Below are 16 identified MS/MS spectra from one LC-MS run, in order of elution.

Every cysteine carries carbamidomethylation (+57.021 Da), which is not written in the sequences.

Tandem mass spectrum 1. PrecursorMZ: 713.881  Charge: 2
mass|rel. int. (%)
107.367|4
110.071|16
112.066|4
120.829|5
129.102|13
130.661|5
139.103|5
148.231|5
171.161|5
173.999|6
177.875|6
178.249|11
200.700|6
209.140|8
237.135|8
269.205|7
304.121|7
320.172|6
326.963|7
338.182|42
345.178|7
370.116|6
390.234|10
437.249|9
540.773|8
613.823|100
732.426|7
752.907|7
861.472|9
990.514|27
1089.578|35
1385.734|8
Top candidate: TVHVEEAGTLKDK
Reliability: confident
Modifications: none
Monoisotopic mass: 1425.7464 Da
Matched intensity: 71%
Cleavages seen: 6 of 12
Peak identities: {"613.823": "y11++", "338.182": "b3", "1089.578": "y10", "990.514": "y9", "110.071": "imm(H)", "129.102": "y1-H2O", "390.234": "y3", "437.249": "b4", "861.472": "y8", "237.135": "internal VH", "209.140": "internal VH-CO", "732.426": "y7", "320.172": "b3-H2O"}

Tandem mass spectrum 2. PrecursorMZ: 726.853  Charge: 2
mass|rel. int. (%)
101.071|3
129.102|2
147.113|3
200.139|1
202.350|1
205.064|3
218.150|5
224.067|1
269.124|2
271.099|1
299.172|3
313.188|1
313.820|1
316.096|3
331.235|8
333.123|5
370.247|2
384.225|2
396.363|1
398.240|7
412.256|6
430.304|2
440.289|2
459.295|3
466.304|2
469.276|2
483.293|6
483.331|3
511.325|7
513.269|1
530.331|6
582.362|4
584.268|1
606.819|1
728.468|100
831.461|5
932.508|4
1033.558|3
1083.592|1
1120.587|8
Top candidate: M[Oxidation]GQSTTGDQTVIAK
Reliability: confident
Modifications: oxidation on M1
Monoisotopic mass: 1451.6926 Da
Matched intensity: 26%
Cleavages seen: 9 of 13
Peak identities: {"331.235": "y3", "1120.587": "y11", "333.123": "b3", "218.150": "y2", "831.461": "y8", "932.508": "y9", "101.071": "imm(Q)", "1033.558": "y10", "147.113": "y1", "316.096": "b3-NH3", "205.064": "b2", "269.124": "b3-CH4SO", "129.102": "y1-H2O", "430.304": "y4", "200.139": "y2-H2O"}

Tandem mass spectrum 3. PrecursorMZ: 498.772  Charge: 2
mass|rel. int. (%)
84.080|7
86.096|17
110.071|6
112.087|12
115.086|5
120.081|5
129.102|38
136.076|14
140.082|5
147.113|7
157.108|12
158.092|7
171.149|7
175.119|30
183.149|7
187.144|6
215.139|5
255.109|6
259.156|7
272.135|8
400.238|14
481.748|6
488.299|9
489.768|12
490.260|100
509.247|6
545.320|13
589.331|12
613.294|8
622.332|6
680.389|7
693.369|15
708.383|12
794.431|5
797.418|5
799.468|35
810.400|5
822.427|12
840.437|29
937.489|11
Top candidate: RFAIGYNR
Reliability: confident
Modifications: none
Monoisotopic mass: 995.5301 Da
Matched intensity: 62%
Cleavages seen: 7 of 7
Peak identities: {"490.260": "prec-NH3++", "175.119": "y1", "840.437": "y7", "86.096": "imm(L/I)", "693.369": "y6", "136.076": "imm(Y)", "545.320": "b5", "112.087": "imm(R-NH3)", "708.383": "b6", "822.427": "b7", "157.108": "y1-H2O", "489.768": "prec-H2O++", "488.299": "b4", "272.135": "y2-NH3", "680.389": "a6", "158.092": "y1-NH3", "509.247": "y4", "622.332": "y5", "120.081": "imm(F)", "794.431": "a7"}

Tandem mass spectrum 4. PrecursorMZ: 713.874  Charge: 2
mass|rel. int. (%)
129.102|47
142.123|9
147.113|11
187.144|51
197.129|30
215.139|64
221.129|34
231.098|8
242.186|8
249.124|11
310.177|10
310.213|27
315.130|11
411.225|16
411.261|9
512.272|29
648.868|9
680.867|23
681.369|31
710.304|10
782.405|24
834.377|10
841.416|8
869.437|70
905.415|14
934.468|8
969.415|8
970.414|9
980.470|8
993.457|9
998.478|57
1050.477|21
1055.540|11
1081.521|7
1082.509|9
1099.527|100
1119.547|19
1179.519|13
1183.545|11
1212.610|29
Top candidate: LTITESGNVTTYK
Reliability: confident
Modifications: none
Monoisotopic mass: 1425.7351 Da
Matched intensity: 68%
Cleavages seen: 9 of 12
Peak identities: {"1099.527": "y10", "869.437": "y8", "215.139": "b2", "998.478": "y9", "187.144": "a2", "129.102": "y1-H2O", "197.129": "b2-H2O", "1212.610": "y11", "512.272": "y4", "310.213": "b3-H2O", "782.405": "y7", "411.225": "y3", "147.113": "y1", "310.177": "y2", "411.261": "b4-H2O", "1082.509": "y10-NH3", "231.098": "internal TE", "980.470": "y9-H2O", "1081.521": "y10-H2O"}
Probably co-isolated: TFEGPSVEMSDTK [z=2] - b2 249.124, y6 710.304, y9 993.457, y10 1050.477, y11 1179.519

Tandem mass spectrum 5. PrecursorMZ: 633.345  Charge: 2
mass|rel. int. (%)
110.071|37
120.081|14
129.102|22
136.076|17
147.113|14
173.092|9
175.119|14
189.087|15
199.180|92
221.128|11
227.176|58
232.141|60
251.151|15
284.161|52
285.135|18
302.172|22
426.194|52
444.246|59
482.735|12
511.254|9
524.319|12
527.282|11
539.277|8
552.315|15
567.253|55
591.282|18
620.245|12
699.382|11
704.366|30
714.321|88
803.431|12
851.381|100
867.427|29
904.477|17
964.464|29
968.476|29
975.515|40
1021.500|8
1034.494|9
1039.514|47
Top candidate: ILATYIM[Oxidation]PAEK
Reliability: confident
Modifications: oxidation on M7
Monoisotopic mass: 1264.6737 Da
Matched intensity: 43%
Cleavages seen: 7 of 10
Peak identities: {"199.180": "a2", "444.246": "y4", "227.176": "b2", "1039.514": "y9", "975.515": "y9-CH4SO", "704.366": "y6", "968.476": "y8", "867.427": "y7", "129.102": "y1-H2O", "591.282": "y5", "904.477": "y8-CH4SO", "136.076": "imm(Y)", "147.113": "y1", "803.431": "y7-CH4SO", "527.282": "y5-CH4SO", "511.254": "y9-H2O++", "1021.500": "y9-H2O"}
Probably co-isolated: STLLHFGYDGR [z=2] - y1 175.119, b2 189.087, y2 232.141, b3 302.172, b5 552.315, y5 567.253, b6 699.382, y6 714.321, y7 851.381, y8 964.464, b9 1034.494

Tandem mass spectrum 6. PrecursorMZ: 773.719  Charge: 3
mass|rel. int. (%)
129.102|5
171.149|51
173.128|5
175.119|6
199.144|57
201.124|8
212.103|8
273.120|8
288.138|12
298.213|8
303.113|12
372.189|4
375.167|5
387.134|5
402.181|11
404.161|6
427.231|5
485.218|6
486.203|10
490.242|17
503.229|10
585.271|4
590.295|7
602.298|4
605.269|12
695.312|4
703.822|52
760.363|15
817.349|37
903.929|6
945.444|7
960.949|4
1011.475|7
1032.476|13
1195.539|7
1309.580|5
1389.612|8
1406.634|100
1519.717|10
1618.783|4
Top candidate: VVVTNGMVIPNYSKPDDWER
Reliability: confident
Modifications: none
Monoisotopic mass: 2318.1365 Da
Matched intensity: 92%
Cleavages seen: 15 of 19
Peak identities: {"1406.634": "y11", "199.144": "b2", "703.822": "y11++", "171.149": "a2", "817.349": "y6", "490.242": "y3", "760.363": "y12++", "1032.476": "y8", "303.113": "internal NGM", "288.138": "internal GMV", "605.269": "y4", "402.181": "internal NGMV", "1519.717": "y12", "298.213": "b3", "1389.612": "y11-NH3", "201.124": "internal VT", "212.103": "internal PN", "273.120": "internal TNG", "1195.539": "y9", "590.295": "internal PNYSK", "1011.475": "y17++", "945.444": "y7", "903.929": "y15++", "404.161": "internal TNGM", "175.119": "y1", "375.167": "internal PNY", "173.128": "internal VT-CO", "1309.580": "y10", "1618.783": "y13", "960.949": "y16++", "695.312": "y11-NH3++", "372.189": "internal VTNG"}

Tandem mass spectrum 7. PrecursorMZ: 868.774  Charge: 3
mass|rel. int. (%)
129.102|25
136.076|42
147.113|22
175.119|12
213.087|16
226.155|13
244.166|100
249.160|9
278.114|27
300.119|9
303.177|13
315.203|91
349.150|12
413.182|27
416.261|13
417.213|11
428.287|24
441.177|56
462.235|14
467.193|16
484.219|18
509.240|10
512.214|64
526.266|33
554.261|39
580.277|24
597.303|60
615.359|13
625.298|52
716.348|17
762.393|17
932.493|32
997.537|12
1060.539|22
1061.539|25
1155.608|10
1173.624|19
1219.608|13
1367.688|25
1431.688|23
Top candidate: LKQEGYNVAGLPDSAEGLM[Oxidation]QAIQR
Reliability: probable
Modifications: oxidation on M19
Monoisotopic mass: 2603.3014 Da
Matched intensity: 27%
Cleavages seen: 10 of 23
Peak identities: {"136.076": "imm(Y)", "1061.539": "y9", "1367.688": "b13-H2O", "1431.688": "y13", "1060.539": "b10", "1173.624": "b11", "762.393": "y6", "716.348": "y13++", "303.177": "y2", "416.261": "y3", "1219.608": "y11", "615.359": "y5", "997.537": "y9-CH4SO", "175.119": "y1", "417.213": "b7++", "1155.608": "b11-H2O", "300.119": "internal PDS"}

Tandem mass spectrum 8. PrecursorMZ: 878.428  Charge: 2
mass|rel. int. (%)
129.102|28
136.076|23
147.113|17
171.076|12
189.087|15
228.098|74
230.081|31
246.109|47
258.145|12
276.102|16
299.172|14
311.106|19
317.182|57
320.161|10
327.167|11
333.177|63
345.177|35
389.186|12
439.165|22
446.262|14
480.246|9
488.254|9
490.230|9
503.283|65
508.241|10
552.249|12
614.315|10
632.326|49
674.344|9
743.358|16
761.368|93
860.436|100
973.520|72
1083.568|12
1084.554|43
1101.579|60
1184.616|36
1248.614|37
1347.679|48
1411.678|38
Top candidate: STGVYM[Oxidation]QLVEEGIGEK
Reliability: confident
Modifications: oxidation on M6
Monoisotopic mass: 1754.8397 Da
Matched intensity: 96%
Cleavages seen: 13 of 15
Peak identities: {"860.436": "y8", "761.368": "y7", "228.098": "b3-H2O", "973.520": "y9", "503.283": "y5", "333.177": "y3", "1101.579": "y10", "317.182": "a4", "632.326": "y6", "1347.679": "y12-CH4SO", "246.109": "b3", "1084.554": "y10-NH3", "1411.678": "y12", "1248.614": "y11", "1184.616": "y11-CH4SO", "345.177": "b4", "129.102": "y1-H2O", "136.076": "imm(Y)", "439.165": "internal YM[Oxidation]Q", "311.106": "internal YM[Oxidation]", "147.113": "y1", "743.358": "y7-H2O", "276.102": "internal M[Oxidation]Q", "189.087": "b2", "446.262": "y4", "1083.568": "y10-H2O", "171.076": "b2-H2O", "552.249": "internal YM[Oxidation]QL", "258.145": "y2-H2O", "389.186": "internal M[Oxidation]QL", "327.167": "b4-H2O", "508.241": "b5", "614.315": "y6-H2O", "320.161": "internal GVY", "480.246": "a5", "488.254": "internal M[Oxidation]QLV", "490.230": "b5-H2O"}

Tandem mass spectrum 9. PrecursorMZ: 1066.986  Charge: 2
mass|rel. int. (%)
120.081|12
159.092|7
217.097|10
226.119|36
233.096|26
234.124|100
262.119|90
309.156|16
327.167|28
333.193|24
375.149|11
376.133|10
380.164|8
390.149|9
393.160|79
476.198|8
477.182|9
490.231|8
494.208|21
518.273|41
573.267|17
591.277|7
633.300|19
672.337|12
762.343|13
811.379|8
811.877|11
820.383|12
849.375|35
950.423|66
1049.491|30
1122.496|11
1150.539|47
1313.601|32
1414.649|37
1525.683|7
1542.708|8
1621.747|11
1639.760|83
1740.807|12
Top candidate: NFMTPQTYTVTSEDGQWK
Reliability: confident
Modifications: none
Monoisotopic mass: 2131.9521 Da
Matched intensity: 94%
Cleavages seen: 14 of 17
Peak identities: {"234.124": "a2", "262.119": "b2", "1639.760": "y14", "393.160": "b3", "950.423": "y8", "1150.539": "y10", "518.273": "y4", "1414.649": "y12", "226.119": "internal PQ", "849.375": "y7", "1313.601": "y11", "1049.491": "y9", "327.167": "internal TPQ", "233.096": "internal MT", "333.193": "y2", "494.208": "b4", "633.300": "y5", "309.156": "internal TPQ-H2O", "762.343": "y6", "820.383": "y14++", "120.081": "imm(F)", "1740.807": "y15", "1621.747": "y14-H2O", "375.149": "b3-H2O", "811.877": "y14-NH3++", "376.133": "b3-NH3", "477.182": "b4-NH3", "490.231": "internal PQTY", "476.198": "b4-H2O", "811.379": "y14-H2O++", "380.164": "internal FMT", "1542.708": "y13", "591.277": "internal PQTYT", "1525.683": "y13-NH3", "159.092": "imm(W)"}

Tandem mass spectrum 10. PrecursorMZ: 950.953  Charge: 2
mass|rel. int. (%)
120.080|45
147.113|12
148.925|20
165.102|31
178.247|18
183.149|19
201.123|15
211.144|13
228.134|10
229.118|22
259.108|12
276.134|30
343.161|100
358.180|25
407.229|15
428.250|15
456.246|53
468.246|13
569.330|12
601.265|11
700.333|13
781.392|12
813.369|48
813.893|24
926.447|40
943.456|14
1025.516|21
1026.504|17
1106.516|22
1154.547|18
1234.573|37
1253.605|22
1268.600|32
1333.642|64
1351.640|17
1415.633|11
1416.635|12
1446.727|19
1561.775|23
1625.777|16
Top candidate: FQPLM[Oxidation]NEVISEESSFK
Reliability: confident
Modifications: oxidation on M5
Monoisotopic mass: 1899.8924 Da
Matched intensity: 57%
Cleavages seen: 9 of 15
Peak identities: {"343.161": "internal NEV", "456.246": "internal NEVI", "813.369": "y7", "120.080": "imm(F)", "926.447": "y8", "1268.600": "y11", "276.134": "b2", "358.180": "internal PLM[Oxidation]", "1561.775": "y14-CH4SO", "1025.516": "y9", "1154.547": "y10", "1351.640": "y12-CH4SO", "1625.777": "y14", "700.333": "internal PLM[Oxidation]NEV", "468.246": "y4", "259.108": "b2-NH3", "1416.635": "b12-NH3", "147.113": "y1", "601.265": "internal PLM[Oxidation]NE", "1415.633": "y12"}

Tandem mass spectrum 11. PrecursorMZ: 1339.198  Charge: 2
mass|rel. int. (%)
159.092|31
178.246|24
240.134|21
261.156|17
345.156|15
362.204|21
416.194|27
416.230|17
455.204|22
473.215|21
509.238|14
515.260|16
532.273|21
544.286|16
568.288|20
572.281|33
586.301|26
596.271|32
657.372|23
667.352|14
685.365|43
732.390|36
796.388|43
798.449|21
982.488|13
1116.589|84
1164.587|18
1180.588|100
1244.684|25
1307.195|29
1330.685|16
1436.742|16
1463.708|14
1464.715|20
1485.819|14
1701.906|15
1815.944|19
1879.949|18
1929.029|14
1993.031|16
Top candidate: VSAWAGIINSELQKPTSVSLSM[Oxidation]TNK
Reliability: confident
Modifications: oxidation on M22
Monoisotopic mass: 2676.3793 Da
Matched intensity: 82%
Cleavages seen: 12 of 24
Peak identities: {"1180.588": "y11", "1116.589": "y11-CH4SO", "685.365": "b7", "796.388": "y7", "732.390": "y7-CH4SO", "572.281": "b6", "596.271": "y5", "159.092": "imm(W)", "1307.195": "prec-CH4SO++", "416.194": "internal SAWA", "1244.684": "y12-CH4SO", "657.372": "a7", "362.204": "y3", "532.273": "y5-CH4SO", "798.449": "b8", "240.134": "b3-H2O", "1815.944": "y17-CH4SO", "1879.949": "y17", "261.156": "y2", "515.260": "b5", "1436.742": "y13", "544.286": "a6", "1330.685": "prec-NH3++", "1993.031": "y18", "345.156": "internal SAW", "1701.906": "y16-CH4SO", "1929.029": "y18-CH4SO", "667.352": "b7-H2O", "1485.819": "y14-CH4SO", "509.238": "y4", "982.488": "y9"}

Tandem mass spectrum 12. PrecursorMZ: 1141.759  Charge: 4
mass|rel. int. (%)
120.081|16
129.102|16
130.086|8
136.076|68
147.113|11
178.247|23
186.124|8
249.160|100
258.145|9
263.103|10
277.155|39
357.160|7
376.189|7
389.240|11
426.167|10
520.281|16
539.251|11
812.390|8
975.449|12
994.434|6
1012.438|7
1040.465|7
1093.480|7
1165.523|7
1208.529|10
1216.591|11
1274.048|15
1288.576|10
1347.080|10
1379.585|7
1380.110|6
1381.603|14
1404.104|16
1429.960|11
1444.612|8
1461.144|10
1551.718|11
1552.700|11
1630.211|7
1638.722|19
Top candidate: YIFDYADSQGKPCVINFSEGGHQDFHGYDQLYYEMLEK
Reliability: probable
Modifications: only the fixed ones
Monoisotopic mass: 4563.0100 Da
Matched intensity: 78%
Cleavages seen: 13 of 37
Peak identities: {"249.160": "a2", "136.076": "imm(Y)", "277.155": "b2", "1638.722": "y27++", "1404.104": "y23++", "129.102": "y1-H2O", "120.081": "imm(F)", "520.281": "y4", "975.449": "y7", "1216.591": "y9", "539.251": "b4", "147.113": "y1", "389.240": "y3", "1429.960": "y36+++", "1551.718": "y12", "1288.576": "b11", "1347.080": "y22++", "263.103": "internal FD", "426.167": "internal FDY", "258.145": "y2-H2O", "130.086": "y1-NH3", "812.390": "y6", "186.124": "internal GK", "1165.523": "y19++", "1630.211": "y27-NH3++", "357.160": "internal PCV", "376.189": "internal IFD"}

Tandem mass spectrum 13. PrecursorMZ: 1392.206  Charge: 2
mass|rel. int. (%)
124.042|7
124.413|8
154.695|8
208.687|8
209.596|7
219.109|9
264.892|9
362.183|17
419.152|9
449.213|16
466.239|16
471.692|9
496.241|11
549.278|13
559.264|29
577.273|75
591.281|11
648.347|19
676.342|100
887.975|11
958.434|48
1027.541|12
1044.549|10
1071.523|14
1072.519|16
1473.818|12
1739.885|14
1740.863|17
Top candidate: [Gln->pyro-Glu]-QLHSQVPATVPANSSIVLPMSFYADK
Reliability: probable
Modifications: cyclisation to pyroglutamate on the N-terminus
Monoisotopic mass: 2782.4000 Da
Matched intensity: 74%
Cleavages seen: 9 of 25
Peak identities: {"676.342": "b6", "577.273": "b5", "958.434": "y8", "559.264": "b5-H2O", "648.347": "a6", "362.183": "b3", "466.239": "internal LHSQ", "1072.519": "y9 13C", "449.213": "b4", "1071.523": "y9", "549.278": "a5", "1027.541": "b20++", "496.241": "y4", "1044.549": "b10"}

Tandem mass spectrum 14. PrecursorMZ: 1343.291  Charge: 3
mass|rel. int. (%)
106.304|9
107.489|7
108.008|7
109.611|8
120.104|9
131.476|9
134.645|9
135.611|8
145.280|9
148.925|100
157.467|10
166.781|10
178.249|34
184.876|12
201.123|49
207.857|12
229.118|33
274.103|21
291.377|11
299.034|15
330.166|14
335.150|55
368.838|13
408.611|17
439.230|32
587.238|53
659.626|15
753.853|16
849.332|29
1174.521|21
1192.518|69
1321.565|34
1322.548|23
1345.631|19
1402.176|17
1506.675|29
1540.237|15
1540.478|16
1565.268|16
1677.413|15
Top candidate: DITGDTSFLEM[Oxidation]LDILNEQLIEDGKEPFVFDHDCR
Reliability: probable
Modifications: oxidation on M11
Monoisotopic mass: 4026.8503 Da
Matched intensity: 49%
Cleavages seen: 9 of 33
Peak identities: {"1192.518": "y9", "335.150": "y2", "587.238": "y4", "201.123": "a2", "1321.565": "y10", "229.118": "b2", "1506.675": "y12", "849.332": "y6", "1174.521": "y19++", "274.103": "internal TGD", "1345.631": "b24-NH3++", "753.853": "y12++", "330.166": "b3"}

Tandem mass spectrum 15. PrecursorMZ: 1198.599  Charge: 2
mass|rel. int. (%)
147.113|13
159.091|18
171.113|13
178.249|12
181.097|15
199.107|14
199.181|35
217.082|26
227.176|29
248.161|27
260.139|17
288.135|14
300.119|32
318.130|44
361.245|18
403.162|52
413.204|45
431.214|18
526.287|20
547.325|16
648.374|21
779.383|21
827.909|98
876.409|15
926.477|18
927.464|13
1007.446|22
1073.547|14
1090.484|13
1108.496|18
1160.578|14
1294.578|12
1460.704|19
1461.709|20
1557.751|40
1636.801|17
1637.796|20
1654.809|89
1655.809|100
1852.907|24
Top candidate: ILSETPTPPGGWSFFMTWLTK
Reliability: confident
Modifications: none
Monoisotopic mass: 2395.1922 Da
Matched intensity: 81%
Cleavages seen: 13 of 20
Peak identities: {"1655.809": "y14 13C", "827.909": "y14++", "1654.809": "y14", "318.130": "internal SET", "1557.751": "y13", "199.181": "a2", "300.119": "internal SET-H2O", "227.176": "b2", "248.161": "y2", "217.082": "internal SE", "1852.907": "y16", "779.383": "y13++", "648.374": "y5", "1637.796": "y14-NH3", "1461.709": "y12 13C", "526.287": "b5-H2O", "1460.704": "y12", "431.214": "internal LSET", "361.245": "y3", "159.091": "imm(W)", "926.477": "y7", "1636.801": "y14-H2O", "260.139": "internal TW-CO", "547.325": "y4", "181.097": "internal TP-H2O", "288.135": "internal TW", "1073.547": "y8", "1160.578": "y9", "199.107": "internal TP", "147.113": "y1", "171.113": "internal TP-CO"}

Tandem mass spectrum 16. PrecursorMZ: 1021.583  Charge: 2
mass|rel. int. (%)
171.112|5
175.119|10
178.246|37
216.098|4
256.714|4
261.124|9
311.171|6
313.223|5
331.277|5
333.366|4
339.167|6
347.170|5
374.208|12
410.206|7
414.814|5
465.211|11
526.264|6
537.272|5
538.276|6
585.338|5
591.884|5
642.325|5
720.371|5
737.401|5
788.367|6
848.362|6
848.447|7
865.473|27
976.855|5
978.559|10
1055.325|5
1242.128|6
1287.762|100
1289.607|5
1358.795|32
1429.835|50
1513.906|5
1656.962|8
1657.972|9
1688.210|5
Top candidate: IGSQGGIAAPLVIPFWFLR
Reliability: probable
Modifications: none
Monoisotopic mass: 2041.1513 Da
Matched intensity: 57%
Cleavages seen: 8 of 18
Peak identities: {"1287.762": "y10", "1429.835": "y12", "1358.795": "y11", "865.473": "y6", "175.119": "y1", "978.559": "y7", "1657.972": "y15 13C", "1656.962": "y15", "848.447": "y6-NH3", "737.401": "b9-H2O", "171.112": "b2", "216.098": "internal SQ"}

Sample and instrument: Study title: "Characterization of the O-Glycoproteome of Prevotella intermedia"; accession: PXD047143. This sample is of Prevotella intermedia ATCC 25611 = DSM 20706 origin. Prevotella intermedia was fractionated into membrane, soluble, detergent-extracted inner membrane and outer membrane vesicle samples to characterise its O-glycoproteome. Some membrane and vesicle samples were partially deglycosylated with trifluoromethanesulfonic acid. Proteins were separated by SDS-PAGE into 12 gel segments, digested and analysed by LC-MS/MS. Recorded for this sample: strain: ATCC 25611. Digest: trypsin. Analysis was carried out on Orbitrap Fusion Lumos.